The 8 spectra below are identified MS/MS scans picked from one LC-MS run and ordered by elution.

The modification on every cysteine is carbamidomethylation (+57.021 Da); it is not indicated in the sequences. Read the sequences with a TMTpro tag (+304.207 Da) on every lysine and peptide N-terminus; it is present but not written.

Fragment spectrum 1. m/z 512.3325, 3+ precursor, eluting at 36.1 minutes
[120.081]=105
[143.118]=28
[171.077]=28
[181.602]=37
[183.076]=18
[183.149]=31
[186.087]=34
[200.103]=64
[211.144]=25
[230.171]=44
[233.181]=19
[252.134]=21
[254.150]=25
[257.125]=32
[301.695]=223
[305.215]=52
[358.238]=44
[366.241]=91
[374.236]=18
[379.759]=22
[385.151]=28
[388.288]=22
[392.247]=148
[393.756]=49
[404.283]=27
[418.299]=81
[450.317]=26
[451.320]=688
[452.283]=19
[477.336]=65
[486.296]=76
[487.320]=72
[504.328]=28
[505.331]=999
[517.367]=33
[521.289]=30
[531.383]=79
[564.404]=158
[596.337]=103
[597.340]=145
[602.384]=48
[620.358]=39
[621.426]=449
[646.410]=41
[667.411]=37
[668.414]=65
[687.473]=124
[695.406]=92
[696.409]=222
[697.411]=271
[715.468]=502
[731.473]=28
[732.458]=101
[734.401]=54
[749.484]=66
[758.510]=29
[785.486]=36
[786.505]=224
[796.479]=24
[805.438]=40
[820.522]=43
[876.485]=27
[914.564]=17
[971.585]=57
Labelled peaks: 451.32 y1, 564.40 y2, 621.43 y3, 749.48 y4, 820.52 y5, 392.25 b1, 505.33 b2, 602.38 b3, 715.47 b4, 786.51 b5, 914.56 b6, 971.59 b7, 731.47 y4-H2O, 732.46 y4-NH3, 487.32 b2-H2O, 477.34 a2, 687.47 a4, 758.51 a5, 183.15 internal LP-CO, 186.09 internal QG, 200.10 internal AQ, 211.14 internal LP, 257.13 internal AQG, 305.22 intact tag
Plausible peptides:
1. SLPLAQGIK: 99%

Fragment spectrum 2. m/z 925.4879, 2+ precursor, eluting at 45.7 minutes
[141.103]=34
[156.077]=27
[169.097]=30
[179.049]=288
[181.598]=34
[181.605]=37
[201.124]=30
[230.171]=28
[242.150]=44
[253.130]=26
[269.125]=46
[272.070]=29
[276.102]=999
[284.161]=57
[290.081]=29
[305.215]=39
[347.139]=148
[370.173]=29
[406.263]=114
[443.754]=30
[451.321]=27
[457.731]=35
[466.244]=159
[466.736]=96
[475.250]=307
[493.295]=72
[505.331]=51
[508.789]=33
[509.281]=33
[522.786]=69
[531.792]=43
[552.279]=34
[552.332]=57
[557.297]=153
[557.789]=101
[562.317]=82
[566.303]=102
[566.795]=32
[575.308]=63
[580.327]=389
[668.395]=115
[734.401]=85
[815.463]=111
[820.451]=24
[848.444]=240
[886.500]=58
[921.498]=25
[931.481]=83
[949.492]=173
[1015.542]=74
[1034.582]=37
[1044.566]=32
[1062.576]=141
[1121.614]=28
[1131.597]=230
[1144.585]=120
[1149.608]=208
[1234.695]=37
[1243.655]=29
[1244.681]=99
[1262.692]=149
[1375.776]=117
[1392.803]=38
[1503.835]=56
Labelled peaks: 179.05 y1, 276.10 y2, 347.14 y3, 406.26 b1, 493.30 b2, 580.33 b3, 734.40 b5, 848.44 b6, 949.49 b7, 1062.58 b8, 1149.61 b9, 1262.69 b10, 1375.78 b11, 1503.84 b12, 562.32 b3-H2O, 931.48 b7-H2O, 1044.57 b8-H2O, 1131.60 b9-H2O, 1244.68 b10-H2O, 552.33 a3, 820.45 a6, 921.50 a7, 1034.58 a8, 1121.61 a9, 1234.70 a10, 141.10 internal AP-CO, 169.10 internal AP, 201.12 internal LS, 242.15 internal LQ, 269.13 internal PGN, 370.17 internal PGNT, 305.22 intact tag
Plausible peptides:
1. TSSPGNTLSLLQAPC: 99%

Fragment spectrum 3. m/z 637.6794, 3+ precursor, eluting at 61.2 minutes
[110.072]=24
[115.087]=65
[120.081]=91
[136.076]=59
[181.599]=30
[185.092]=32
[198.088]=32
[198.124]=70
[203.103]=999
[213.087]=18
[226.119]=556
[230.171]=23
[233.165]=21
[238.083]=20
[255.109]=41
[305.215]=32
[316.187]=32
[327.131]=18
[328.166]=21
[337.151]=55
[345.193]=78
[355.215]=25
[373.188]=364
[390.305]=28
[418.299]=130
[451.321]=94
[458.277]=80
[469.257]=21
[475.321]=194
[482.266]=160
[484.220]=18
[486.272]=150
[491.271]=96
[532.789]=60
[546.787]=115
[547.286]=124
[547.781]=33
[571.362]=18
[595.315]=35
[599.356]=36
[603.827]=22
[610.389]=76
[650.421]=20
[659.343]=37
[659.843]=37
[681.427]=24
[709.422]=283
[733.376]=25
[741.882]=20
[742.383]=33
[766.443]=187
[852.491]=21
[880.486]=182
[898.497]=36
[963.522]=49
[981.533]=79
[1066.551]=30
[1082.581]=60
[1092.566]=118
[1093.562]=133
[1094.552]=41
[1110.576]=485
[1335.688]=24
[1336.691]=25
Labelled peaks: 203.10 y2, 316.19 y3, 418.30 b1, 475.32 b2, 709.42 b4, 766.44 b5, 880.49 b6, 981.53 b7, 1110.58 b8, 1335.69 b10, 185.09 y2-H2O, 963.52 b7-H2O, 1092.57 b8-H2O, 390.31 a1, 610.39 a3, 681.43 a4, 852.49 a6, 1082.58 a8, 198.12 internal PQ-CO, 226.12 internal PQ, 373.19 internal PQF, 486.27 internal PQFI, 599.36 internal PQFII, 120.08 imm(F), 136.08 imm(Y), 305.22 intact tag, 1093.56 b8-H2O M+1, 1336.69 b10 M+1
Plausible peptides:
1. LGYAGNTEPQFIIPS: 99%

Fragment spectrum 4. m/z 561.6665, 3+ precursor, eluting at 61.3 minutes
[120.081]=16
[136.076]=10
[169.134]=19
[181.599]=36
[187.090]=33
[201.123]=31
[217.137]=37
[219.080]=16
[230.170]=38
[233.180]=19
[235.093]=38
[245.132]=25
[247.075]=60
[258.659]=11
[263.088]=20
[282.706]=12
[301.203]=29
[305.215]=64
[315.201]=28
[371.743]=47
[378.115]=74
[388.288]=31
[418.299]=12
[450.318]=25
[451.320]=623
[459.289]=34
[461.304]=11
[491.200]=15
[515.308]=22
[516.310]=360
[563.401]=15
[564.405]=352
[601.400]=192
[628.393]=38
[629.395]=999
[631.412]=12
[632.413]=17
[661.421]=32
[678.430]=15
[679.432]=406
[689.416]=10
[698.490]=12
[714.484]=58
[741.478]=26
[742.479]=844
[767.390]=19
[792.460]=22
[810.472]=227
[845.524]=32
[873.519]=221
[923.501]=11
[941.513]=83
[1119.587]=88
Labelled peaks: 451.32 y1, 564.41 y2, 282.71 y2(2+), 679.43 y3, 810.47 y4, 941.51 y5, 459.29 b2, 516.31 b3, 629.40 b4, 742.48 b5, 873.52 b6, 1119.59 b8, 661.42 y3-H2O, 792.46 y4-H2O, 923.50 y5-H2O, 601.40 a4, 714.48 a5, 845.52 a6, 217.14 internal LM-CO, 219.08 internal MD-CO, 235.09 internal MM-CO, 245.13 internal LM, 247.08 internal MD, 263.09 internal MM, 378.12 internal MMD, 491.20 internal LMMD, 305.22 intact tag
Plausible peptides:
1. PGGILMMDLK: 99%

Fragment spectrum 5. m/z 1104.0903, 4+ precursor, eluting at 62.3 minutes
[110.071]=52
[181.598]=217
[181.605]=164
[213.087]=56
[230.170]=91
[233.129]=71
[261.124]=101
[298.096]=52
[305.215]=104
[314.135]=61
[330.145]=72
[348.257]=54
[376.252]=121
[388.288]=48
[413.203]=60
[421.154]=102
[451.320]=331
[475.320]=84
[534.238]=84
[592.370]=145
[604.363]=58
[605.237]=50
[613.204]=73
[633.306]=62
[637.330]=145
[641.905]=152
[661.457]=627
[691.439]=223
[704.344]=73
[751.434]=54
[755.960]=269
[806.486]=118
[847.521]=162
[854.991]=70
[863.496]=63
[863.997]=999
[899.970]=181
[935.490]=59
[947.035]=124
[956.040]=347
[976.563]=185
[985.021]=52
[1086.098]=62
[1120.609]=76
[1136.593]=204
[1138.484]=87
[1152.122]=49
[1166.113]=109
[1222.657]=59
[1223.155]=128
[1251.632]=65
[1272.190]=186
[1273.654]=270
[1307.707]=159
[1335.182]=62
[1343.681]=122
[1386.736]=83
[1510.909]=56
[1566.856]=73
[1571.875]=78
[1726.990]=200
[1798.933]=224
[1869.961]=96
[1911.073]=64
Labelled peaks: 451.32 y1, 661.46 y3, 847.52 y5, 976.56 y6, 1136.59 y7, 1273.65 y8, 637.33 y8(2+), 1386.74 y9, 1798.93 y13, 899.97 y13(2+), 1869.96 y14, 935.49 y14(2+), 985.02 y15(2+), 1251.63 y19(2+), 1343.68 y21(2+), 376.25 b1, 475.32 b2, 604.36 b3, 751.43 b4, 592.37 b5(2+), 641.91 b6(2+), 691.44 b7(2+), 1510.91 b8, 755.96 b8(2+), 806.49 b9(2+), 1726.99 b10, 864.00 b10(2+), 1911.07 b12, 956.04 b12(2+), 1086.10 b14(2+), 1166.11 b15(2+), 1222.66 b16(2+), 1272.19 b17(2+), 1307.71 b18(2+), 854.99 b10-H2O(2+), 947.04 b12-H2O(2+), 348.26 a1, 213.09 internal DP, 233.13 internal PY-CO, 261.12 internal PY, 298.10 internal HC, 314.14 internal TDP, 413.20 internal PDTV, 421.15 internal PYC, 534.24 internal PYCI, 605.24 internal PSPYC, 633.31 internal PYCIV, 704.34 internal PYCIVA, 110.07 imm(H), 305.22 intact tag, 1223.16 b16(2+) M+1
Plausible peptides:
1. AVEFKVVETDPSPYCIVAPDTVIHCEGEPIK picked at isotope +1: 99%

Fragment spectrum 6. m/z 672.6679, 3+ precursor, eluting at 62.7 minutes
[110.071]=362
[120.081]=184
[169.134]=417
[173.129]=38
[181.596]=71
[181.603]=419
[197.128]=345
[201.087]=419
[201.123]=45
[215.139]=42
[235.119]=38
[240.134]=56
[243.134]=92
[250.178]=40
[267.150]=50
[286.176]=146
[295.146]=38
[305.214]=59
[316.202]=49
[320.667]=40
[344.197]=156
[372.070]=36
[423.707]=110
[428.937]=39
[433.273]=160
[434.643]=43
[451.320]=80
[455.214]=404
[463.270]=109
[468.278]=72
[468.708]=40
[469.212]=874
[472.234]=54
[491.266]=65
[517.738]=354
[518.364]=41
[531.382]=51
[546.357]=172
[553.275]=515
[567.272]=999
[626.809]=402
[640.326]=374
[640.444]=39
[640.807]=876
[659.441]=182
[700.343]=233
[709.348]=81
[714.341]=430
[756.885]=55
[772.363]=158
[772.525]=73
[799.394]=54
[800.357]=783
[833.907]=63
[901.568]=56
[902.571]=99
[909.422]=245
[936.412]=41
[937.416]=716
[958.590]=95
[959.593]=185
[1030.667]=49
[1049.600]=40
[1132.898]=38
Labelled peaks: 468.28 b1, 640.33 b3, 800.36 b4, 937.42 b5, 469.21 b5(2+), 517.74 b6(2+), 567.27 b7(2+), 640.81 b8(2+), 714.34 b9(2+), 799.39 b11(2+), 201.09 y2-H2O, 833.91 b12-H2O(2+), 772.36 a4, 909.42 a5, 169.13 internal PV-CO, 173.13 internal SL-CO, 197.13 internal PV, 201.12 internal SL, 215.14 internal LE-CO, 235.12 internal HP, 243.13 internal LE, 267.15 internal FF-CO, 295.15 internal FF, 344.20 internal PVF, 491.27 internal PVFF, 110.07 imm(H), 120.08 imm(F), 305.21 intact tag
Plausible peptides:
1. YGDCHPVFFIGSLEA: 99%

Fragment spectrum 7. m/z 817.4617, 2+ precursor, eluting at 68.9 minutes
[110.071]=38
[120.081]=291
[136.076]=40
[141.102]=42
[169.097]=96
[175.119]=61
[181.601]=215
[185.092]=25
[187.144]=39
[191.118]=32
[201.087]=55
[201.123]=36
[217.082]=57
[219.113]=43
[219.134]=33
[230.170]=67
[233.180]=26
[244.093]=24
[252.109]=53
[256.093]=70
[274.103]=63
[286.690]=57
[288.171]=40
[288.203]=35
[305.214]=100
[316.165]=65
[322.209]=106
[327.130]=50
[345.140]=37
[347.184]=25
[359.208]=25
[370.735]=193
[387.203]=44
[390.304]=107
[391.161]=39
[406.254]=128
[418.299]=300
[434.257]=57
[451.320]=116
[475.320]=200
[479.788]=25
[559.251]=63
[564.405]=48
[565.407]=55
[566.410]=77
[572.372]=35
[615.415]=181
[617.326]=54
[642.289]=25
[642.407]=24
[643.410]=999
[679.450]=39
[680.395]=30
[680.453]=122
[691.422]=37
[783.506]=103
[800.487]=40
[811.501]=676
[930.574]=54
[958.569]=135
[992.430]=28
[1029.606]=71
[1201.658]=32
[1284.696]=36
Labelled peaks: 219.13 y2, 418.30 b1, 475.32 b2, 572.37 b3, 643.41 b4, 811.50 b6, 958.57 b7, 1029.61 b8, 1201.66 b10, 201.12 y2-H2O, 1284.70 b11-H2O, 390.30 a1, 615.42 a4, 783.51 a6, 930.57 a7, 141.10 internal PA-CO, 169.10 internal PA, 191.12 internal AF-CO, 217.08 internal DT, 219.11 internal AF, 244.09 internal AGD, 256.09 internal GDT-H2O, 274.10 internal GDT, 316.17 internal PAF, 345.14 internal AGDT, 387.20 internal APAF, 391.16 internal FAGD, 559.25 internal PAFAGD, 120.08 imm(F), 305.21 intact tag
Plausible peptides:
1. IGPAPAFAGDTISL: 99%

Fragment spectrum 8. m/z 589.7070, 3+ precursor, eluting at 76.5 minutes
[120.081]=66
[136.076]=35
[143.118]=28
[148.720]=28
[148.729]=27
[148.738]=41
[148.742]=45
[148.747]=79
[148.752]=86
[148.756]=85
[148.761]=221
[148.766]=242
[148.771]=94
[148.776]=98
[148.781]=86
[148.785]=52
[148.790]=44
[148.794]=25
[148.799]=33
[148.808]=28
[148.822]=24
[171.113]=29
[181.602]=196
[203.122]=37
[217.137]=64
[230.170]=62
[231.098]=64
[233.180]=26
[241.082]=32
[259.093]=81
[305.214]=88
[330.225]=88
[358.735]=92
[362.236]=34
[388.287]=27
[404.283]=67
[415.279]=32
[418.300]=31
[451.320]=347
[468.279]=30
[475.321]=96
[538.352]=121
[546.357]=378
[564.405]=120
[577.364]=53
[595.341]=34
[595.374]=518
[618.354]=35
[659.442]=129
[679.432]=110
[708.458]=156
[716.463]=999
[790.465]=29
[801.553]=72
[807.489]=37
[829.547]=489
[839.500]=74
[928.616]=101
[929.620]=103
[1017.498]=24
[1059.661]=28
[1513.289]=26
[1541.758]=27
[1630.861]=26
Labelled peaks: 451.32 y1, 538.35 y2, 595.37 y3, 708.46 y4, 839.50 y5, 362.24 b1, 475.32 b2, 546.36 b3, 659.44 b4, 716.46 b5, 829.55 b6, 928.62 b7, 1059.66 b8, 577.36 y3-H2O, 801.55 a6, 143.12 internal LG-CO, 171.11 internal LG, 305.21 intact tag, 929.62 b7 M+1
Plausible peptides:
1. GLALGLVMLGSK: 99%

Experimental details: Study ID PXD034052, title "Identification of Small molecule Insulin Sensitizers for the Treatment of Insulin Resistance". Sample origin: Mus musculus. Reduction, alkylation, SP3 cleanup, trypsin/Lys-C digestion, TMTpro-16plex labelling, pooling, basic pH reverse-phase fractionation (24 fractions, 12 analysed), stage-tip desalting, LC-MS/MS on Orbitrap Eclipse. Conditions of this sample: multiplex: pooled TMTpro-16plex channels of mixed experimental conditions. Enzymatic digestion was performed using trypsin. Instrument: Orbitrap Eclipse; fragmentation: HCD.